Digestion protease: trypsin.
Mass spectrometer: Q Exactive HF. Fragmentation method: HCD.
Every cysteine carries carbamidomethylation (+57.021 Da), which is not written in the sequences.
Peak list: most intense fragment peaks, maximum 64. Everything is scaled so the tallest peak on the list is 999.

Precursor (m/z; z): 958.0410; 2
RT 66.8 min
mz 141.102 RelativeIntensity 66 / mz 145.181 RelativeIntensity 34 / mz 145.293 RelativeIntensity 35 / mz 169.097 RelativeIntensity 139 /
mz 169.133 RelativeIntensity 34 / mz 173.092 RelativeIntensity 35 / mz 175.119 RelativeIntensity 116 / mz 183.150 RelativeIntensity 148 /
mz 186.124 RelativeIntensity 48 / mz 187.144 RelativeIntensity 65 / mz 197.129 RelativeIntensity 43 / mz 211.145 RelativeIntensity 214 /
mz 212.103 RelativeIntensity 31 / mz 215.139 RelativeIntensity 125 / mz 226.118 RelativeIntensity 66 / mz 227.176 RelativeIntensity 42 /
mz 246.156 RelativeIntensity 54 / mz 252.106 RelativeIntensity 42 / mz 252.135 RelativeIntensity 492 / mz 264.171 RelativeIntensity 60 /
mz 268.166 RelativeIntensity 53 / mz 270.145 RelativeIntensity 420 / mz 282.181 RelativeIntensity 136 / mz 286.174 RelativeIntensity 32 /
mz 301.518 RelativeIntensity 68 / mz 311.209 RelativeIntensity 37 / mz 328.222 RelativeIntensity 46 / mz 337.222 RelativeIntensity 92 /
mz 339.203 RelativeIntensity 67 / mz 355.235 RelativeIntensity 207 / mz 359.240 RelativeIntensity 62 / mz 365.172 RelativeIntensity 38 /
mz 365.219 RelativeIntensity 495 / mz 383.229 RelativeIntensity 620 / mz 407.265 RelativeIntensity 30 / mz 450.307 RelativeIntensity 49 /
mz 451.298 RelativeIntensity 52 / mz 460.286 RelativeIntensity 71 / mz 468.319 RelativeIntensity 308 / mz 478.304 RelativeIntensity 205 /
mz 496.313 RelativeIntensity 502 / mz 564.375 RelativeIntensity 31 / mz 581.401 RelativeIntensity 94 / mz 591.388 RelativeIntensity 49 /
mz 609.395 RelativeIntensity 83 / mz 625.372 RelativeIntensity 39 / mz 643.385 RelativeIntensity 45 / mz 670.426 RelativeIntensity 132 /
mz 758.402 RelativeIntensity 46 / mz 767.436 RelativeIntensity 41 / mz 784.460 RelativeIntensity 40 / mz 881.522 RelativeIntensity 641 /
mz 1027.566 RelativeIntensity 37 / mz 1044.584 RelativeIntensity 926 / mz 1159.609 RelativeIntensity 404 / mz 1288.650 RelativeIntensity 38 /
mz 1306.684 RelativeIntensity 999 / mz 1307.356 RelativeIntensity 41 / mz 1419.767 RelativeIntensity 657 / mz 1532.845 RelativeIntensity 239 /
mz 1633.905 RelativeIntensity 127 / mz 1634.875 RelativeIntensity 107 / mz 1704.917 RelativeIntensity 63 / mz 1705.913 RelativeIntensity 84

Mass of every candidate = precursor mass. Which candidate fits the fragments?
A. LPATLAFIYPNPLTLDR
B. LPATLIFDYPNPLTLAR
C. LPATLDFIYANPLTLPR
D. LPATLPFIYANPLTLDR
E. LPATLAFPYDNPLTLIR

B (LPATLIFDYPNPLTLAR). How many b and y ions match? 9 for A, 19 for B, 12 for C, 9 for D and 9 for E.

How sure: almost certain, 99%
Marked peaks:
* 141.102 = int PA-CO
* 169.097 = int PA
* 173.092 = int AT
* 175.119 = y1
* 183.150 = a2
* 187.144 = int TL-CO
* 197.129 = int TL-H2O
* 211.145 = b2
* 212.103 = int PN
* 215.139 = int TL
* 227.176 = int LI
* 246.156 = y2
* 252.135 = int PAT-H2O
* 264.171 = b3-H2O
* 268.166 = int ATL-H2O
* 270.145 = int PAT
* 282.181 = b3
* 286.174 = int ATL
* 328.222 = int TLI
* 355.235 = a4
* 359.240 = y3
* 365.219 = b4-H2O
* 383.229 = b4
* 460.286 = y4
* 468.319 = a5
* 478.304 = b5-H2O
* 496.313 = b5
* 581.401 = a6
* 591.388 = b6-H2O
* 609.395 = b6
* 643.385 = int PATLIF
* 670.426 = y6
* 767.436 = y7-NH3
* 784.460 = y7
* 881.522 = y8
* 1027.566 = y9-NH3
* 1044.584 = y9
* 1159.609 = y10
* 1306.684 = y11
* 1419.767 = y12
* 1532.845 = y13
* 1633.905 = y14
* 1704.917 = y15
* 1705.913 = y15 isotope